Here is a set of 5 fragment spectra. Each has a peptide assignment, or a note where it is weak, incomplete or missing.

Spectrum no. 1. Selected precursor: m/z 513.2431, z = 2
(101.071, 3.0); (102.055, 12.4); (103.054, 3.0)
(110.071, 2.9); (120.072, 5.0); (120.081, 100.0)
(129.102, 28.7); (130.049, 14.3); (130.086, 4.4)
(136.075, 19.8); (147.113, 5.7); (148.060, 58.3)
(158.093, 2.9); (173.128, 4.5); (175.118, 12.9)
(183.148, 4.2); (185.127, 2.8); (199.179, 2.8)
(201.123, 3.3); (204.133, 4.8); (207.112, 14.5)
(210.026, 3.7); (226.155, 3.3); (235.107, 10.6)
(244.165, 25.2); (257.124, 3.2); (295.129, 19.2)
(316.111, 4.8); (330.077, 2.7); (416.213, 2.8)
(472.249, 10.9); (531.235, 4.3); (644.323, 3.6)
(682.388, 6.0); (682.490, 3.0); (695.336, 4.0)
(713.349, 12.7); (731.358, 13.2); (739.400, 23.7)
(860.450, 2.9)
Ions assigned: y1 = 148.060 | y2 = 295.129 | b4 = 416.213 | b5 = 531.235 | b6 = 644.323 | b7 = 731.358 | y1-H2O = 130.049 | b7-H2O = 713.349 | int. IS-CO = 173.128 | int. IS = 201.123 | int. SF-CO = 207.112 | int. SF = 235.107 | E immonium = 102.055 | F immonium = 120.081
Peptide call: KTADDISFE (99%)
Elemental formula: C44H68N10O18; Precursor error: +0.3 ppm; Matched intensity: 58%; Bond coverage: 5 of 8; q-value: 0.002

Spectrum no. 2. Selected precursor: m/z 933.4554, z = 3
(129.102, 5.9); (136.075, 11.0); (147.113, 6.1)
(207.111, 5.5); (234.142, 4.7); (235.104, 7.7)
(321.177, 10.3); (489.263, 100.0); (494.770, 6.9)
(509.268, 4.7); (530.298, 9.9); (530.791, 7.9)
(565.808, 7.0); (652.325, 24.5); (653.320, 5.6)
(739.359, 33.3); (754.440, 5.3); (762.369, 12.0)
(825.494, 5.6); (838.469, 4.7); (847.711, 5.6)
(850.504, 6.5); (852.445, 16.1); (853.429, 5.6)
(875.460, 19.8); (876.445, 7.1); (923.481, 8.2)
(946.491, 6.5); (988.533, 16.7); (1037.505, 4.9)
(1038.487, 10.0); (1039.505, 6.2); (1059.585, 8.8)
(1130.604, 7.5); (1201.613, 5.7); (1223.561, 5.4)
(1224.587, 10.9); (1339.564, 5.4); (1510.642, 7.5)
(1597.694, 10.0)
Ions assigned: y1 = 147.113 | y2 = 234.142 | y3 = 321.177 | y5 = 489.263 | y6 = 652.325 | y7 = 739.359 | y8 = 852.445 | y9 = 923.481 | y10 = 1038.487 | y12 = 1224.587 | y15 = 1510.642 | y16 = 1597.694 | b2 = 235.104 | b7 = 762.369 | b8 = 875.460 | b9 = 988.533 | b9(2+) = 494.770 | b10 = 1059.585 | b10(2+) = 530.298 | b11 = 1130.604 | b11(2+) = 565.808 | y1-H2O = 129.102 | a2 = 207.111 | Y immonium = 136.075
Peptide call: YAADKNVLIAAASGNDGEN[Deamidated]ALSYPASSK (70%); alternatively YAADKNVLIAAASGN[Deamidated]DGENALSYPASSK (25%)
Positional isomers that this scan does not fully resolve.

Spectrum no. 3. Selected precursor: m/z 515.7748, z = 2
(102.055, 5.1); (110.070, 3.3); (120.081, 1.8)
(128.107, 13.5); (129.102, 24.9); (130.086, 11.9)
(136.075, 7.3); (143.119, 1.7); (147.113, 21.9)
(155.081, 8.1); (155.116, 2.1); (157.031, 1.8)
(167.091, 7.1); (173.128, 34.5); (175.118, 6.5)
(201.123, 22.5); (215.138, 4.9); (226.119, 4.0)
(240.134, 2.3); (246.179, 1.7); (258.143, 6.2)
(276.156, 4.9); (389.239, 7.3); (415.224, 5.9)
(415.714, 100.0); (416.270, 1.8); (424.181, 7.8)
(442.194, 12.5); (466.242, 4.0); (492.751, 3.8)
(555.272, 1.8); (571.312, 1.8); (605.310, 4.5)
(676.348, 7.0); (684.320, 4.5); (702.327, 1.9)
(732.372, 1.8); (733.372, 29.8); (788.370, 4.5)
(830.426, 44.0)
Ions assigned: y1 = 147.113 | y2 = 276.156 | y3 = 389.239 | y5 = 605.310 | y6 = 676.348 | y7 = 733.372 | y8 = 830.426 | y8(2+) = 415.714 | y9(2+) = 466.242 | b2 = 201.123 | y1-H2O = 129.102 | y1-NH3 = 130.086 | y2-H2O = 258.143 | a2 = 173.128 | int. PG = 155.081 | int. PGA = 226.119 | int. PGATD = 442.194 | int. PGATDI = 555.272
Peptide call: VTPGATDIQ[Deamidated]K (99%)
Elemental formula: C44H75N11O17; Precursor error: +0.8 ppm; Matched intensity: 79%; Bond coverage: 8 of 9; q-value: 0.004

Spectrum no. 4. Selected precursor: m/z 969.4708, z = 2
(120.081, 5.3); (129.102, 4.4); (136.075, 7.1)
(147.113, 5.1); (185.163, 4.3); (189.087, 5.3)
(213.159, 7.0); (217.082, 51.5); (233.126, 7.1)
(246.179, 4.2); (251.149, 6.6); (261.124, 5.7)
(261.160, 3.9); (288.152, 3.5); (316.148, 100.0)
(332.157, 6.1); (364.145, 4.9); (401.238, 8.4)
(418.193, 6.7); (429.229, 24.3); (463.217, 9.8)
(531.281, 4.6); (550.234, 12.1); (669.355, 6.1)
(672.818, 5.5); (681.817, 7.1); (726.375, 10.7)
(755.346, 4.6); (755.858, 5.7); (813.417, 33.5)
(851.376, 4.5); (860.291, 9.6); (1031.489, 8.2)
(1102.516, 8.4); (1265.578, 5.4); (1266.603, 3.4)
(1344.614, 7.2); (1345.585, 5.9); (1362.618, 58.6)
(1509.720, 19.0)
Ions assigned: y1 = 147.113 | y2 = 246.179 | y5 = 669.355 | y6 = 726.375 | y7 = 813.417 | y8 = 1031.489 | y9 = 1102.516 | y10 = 1265.578 | y11 = 1362.618 | y11(2+) = 681.817 | y12 = 1509.720 | y12(2+) = 755.346 | b2 = 217.082 | b3 = 316.148 | b4 = 429.229 | y1-H2O = 129.102 | y11-H2O = 1344.614 | y11-NH3 = 1345.585 | y11-H2O(2+) = 672.818 | a2 = 189.087 | a3 = 288.152 | a4 = 401.238 | int. VI-CO = 185.163 | int. VI = 213.159 | int. PY-CO = 233.126 | int. PY = 261.124 | int. IF = 261.160 | int. PYA = 332.157 | F immonium = 120.081 | Y immonium = 136.075
Peptide call: SEVIFPYAW[Dioxidation]SGPYYVK (90%)
Elemental formula: C95H128N18O26; Precursor error: +1.2 ppm; Matched intensity: 86%; Bond coverage: 12 of 15; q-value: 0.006

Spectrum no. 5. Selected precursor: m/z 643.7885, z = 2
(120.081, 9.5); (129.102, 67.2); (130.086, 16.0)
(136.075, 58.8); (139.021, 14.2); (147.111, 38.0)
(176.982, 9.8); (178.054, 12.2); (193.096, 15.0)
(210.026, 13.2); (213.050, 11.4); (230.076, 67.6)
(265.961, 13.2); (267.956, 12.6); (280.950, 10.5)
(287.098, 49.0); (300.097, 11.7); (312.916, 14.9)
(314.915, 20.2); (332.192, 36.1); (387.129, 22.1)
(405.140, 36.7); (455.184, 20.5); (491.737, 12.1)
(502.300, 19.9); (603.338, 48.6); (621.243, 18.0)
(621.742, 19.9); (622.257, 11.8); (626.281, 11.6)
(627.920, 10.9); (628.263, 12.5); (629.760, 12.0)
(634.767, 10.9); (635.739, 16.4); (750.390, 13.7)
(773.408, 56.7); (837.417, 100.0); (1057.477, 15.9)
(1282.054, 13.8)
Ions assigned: y1 = 147.111 | y3 = 332.192 | y5 = 502.300 | y6 = 603.338 | y7 = 750.390 | y8 = 837.417 | y10 = 1057.477 | b2 = 230.076 | b3 = 287.098 | y1-H2O = 129.102 | y1-NH3 = 130.086 | y8-CH4SO = 773.408 | y9-H2O(2+) = 491.737 | b2-NH3 = 213.050 | Y immonium = 136.075
Peptide call: DNGYSM[Oxidation]TGLNAK (99%)
Elemental formula: C52H83N15O21S; Precursor error: +1.2 ppm; Matched intensity: 62%; Bond coverage: 8 of 11; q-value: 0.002

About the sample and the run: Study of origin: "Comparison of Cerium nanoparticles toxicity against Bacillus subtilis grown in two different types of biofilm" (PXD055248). The origin of the sample is Bacillus subtilis. The enzyme used for digestion was trypsin. For these measurements the instrument was Q Exactive.